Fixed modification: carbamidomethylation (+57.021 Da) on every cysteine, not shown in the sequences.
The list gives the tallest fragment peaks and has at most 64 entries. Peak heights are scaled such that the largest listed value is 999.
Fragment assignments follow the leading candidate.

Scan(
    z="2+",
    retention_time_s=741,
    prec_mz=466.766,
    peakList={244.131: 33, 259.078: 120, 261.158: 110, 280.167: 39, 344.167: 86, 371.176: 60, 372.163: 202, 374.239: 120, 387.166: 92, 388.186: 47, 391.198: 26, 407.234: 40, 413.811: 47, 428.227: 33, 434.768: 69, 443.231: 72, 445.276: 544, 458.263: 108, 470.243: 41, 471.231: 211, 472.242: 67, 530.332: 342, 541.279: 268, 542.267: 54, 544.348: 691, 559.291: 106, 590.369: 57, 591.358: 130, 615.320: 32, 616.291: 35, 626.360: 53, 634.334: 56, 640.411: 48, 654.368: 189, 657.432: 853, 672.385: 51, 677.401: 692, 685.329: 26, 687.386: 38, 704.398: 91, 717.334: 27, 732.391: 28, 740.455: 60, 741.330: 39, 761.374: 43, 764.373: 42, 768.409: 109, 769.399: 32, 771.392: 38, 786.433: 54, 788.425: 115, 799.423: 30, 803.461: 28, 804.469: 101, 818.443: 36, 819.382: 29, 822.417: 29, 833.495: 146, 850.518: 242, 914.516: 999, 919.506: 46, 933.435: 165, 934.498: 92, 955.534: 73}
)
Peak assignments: 261.158 -> y2 +NK, 374.239 -> y3 +I, 445.276 -> y4 +A, 544.348 -> y5 +V, 657.432 -> y6 +I, 804.469 -> y7 +M(+15.99), 559.291 -> b5, 672.385 -> b6 +I, 786.433 -> b7 +N, 244.131 -> y2-NH3, 640.411 -> y6-NH3, 259.078 -> b2-NH3, 371.176 -> b3-H2O, 372.163 -> b3-NH3, 470.243 -> b4-H2O, 471.231 -> b4-NH3, 541.279 -> b5-H2O, 542.267 -> b5-NH3, 654.368 -> b6-H2O, 768.409 -> b7-H2O, 769.399 -> b7-NH3, 434.768 -> p-CH4SO++
Possible sequences:
#1 QM(+15.99)IVAINK, high, 99%
Matched intensity: 47%
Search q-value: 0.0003
Observed mass: 931.517 Da
Order taken from the database: none

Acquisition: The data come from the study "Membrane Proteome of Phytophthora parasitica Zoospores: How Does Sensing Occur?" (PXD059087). In terms of species, the sample is from Phytophthora nicotianae. Sample details: material: zoospore flagella membrane fraction; time: zoospore stage; medium: V8 liquid medium, then 2% water agar for 7 days, zoospores released in water; extract: membrane-enriched (Mem-PER), SDS-PAGE gel band in-gel tryptic digest. Proteins were cut into peptides with trypsin. These spectra were measured on timsTOF Pro.